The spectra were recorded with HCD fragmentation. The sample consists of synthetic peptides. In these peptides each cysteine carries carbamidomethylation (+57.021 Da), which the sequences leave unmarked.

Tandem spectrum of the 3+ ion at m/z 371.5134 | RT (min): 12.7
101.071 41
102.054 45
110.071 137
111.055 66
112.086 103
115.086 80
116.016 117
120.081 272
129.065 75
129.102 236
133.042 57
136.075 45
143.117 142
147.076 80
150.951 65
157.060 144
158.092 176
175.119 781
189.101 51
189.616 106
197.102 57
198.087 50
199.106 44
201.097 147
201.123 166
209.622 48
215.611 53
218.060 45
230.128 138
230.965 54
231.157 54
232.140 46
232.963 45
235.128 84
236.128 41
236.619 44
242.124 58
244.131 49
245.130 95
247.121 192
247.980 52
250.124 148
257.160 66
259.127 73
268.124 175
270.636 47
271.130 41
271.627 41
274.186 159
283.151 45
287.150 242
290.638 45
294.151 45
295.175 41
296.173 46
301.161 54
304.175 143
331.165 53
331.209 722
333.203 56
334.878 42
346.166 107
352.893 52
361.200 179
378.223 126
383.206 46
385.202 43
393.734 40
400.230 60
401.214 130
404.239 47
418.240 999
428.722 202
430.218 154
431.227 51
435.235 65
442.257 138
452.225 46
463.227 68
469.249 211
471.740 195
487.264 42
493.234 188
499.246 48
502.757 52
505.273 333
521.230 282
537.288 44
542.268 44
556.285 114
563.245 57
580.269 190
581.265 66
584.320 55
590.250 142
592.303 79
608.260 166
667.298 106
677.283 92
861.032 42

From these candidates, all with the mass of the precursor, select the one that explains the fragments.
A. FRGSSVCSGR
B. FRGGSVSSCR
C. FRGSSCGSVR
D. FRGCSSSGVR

It is D, FRGCSSSGVR. Matched fragment ions of the b and y series: 4 for A, 3 for B, 6 for C and 11 for D.

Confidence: 99%
Fragment assignments: imm. R-NH3 112.086, imm. F 120.081, imm. C(cam) 133.042, y1-NH3 158.092, y1 175.119, y4++ 209.622, int GC 218.060, y5-H2O++ 244.131, y2-NH3 257.160, y2 274.186, b2-NH3 287.150, b2 304.175, y3 331.209, a3 333.203, b3 361.200, y4-H2O 400.230, y4-NH3 401.214, y4 418.240, y5-H2O 487.264, a4 493.234, y5 505.273, b4 521.230, a5 580.269, b5-H2O 590.250, y6 592.303, b5 608.260, b6-H2O 677.283